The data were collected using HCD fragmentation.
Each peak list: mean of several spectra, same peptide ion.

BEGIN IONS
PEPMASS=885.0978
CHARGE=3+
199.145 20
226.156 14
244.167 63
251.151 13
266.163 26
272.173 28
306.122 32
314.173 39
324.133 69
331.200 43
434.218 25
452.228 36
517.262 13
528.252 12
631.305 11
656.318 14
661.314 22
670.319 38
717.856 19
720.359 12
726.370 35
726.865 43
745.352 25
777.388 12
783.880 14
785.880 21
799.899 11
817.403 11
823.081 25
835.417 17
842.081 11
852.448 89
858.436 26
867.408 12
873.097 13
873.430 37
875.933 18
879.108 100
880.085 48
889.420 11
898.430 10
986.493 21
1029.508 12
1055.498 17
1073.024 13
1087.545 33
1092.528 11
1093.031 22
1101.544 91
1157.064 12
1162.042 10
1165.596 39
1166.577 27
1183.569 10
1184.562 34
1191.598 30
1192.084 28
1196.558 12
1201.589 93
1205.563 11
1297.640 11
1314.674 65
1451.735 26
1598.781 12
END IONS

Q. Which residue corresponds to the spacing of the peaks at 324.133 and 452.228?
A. The residue matching the gap of 128.095 is lysine (K), residue mass 128.095.

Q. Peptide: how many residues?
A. 25 residues in total.

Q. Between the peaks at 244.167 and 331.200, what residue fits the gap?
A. That is a gap of 87.033, so it matches serine (S) (residue mass 87.032).

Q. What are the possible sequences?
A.
  EGHKGSMASVAFHLNTQLNNGESPK, probability 99%

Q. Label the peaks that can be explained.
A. {"y2 +PK": 244.167, "y3 +S": 331.200, "y5 +GE": 517.262, "y6 +N": 631.305, "y7 +N": 745.352, "y8 +L": 858.436, "y9 +Q": 986.493, "y10 +T": 1087.545, "y11 +N": 1201.589, "y12 +L": 1314.674, "y13 +H": 1451.735, "y13^2+": 726.370, "y14 +F": 1598.781, "y14^2+": 799.899, "y15^2+ +A": 835.417, "y19^2+": 1029.508, "y20^2+ +S": 1073.024, "y21^2+ +G": 1101.544, "y22^2+ +K": 1165.596, "y22^3+": 777.388, "y23^3+ +H": 823.081, "y24^3+ +G": 842.081, "b3 +EGH": 324.133, "b4 +K": 452.228, "b11": 1055.498, "b11^2+": 528.252, "b13^2+ +FH": 670.319, "b14^2+ +L": 726.865, "b15^2+ +N": 783.880, "b17^2+ +TQ": 898.430, "b22^2+": 1162.042, "b23^2+ +S": 1205.563, "y2-H2O": 226.156, "y3-NH3": 314.173, "y11-H2O": 1183.569, "y12-NH3": 1297.640, "y21-H2O^2+": 1092.528, "y21-NH3^2+": 1093.031, "y22-NH3^2+": 1157.064, "b3-H2O": 306.122, "b4-H2O": 434.218, "b12-H2O": 1184.562, "b13-H2O^2+": 661.314, "b14-H2O^2+": 717.856, "b17-H2O^2+": 889.420, "b23-H2O^2+": 1196.558, "parent-H2O^3+": 879.108, "int HL": 251.151, "int HK": 266.163}